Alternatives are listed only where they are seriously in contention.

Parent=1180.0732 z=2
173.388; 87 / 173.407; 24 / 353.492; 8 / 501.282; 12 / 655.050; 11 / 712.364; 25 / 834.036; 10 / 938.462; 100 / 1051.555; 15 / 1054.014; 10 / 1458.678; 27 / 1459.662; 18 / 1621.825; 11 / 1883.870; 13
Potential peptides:
- IIELM(ox)DAVDEYIPEPDRPLD - 0.60
Fragment matches: 712.364 -> y6, 938.462 -> y8, 1051.555 -> y9, 1458.678 -> y12

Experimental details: The sample under study is from Ferrimicrobium acidiphilum DSM 19497. Conditions of this sample: run type: fraction series; strain: DSM 19497; material: cells; fraction: basic reverse phase fraction 07. Digestion: trypsin. Spectra were acquired by HCD fragmentation; the instrument was Orbitrap Fusion.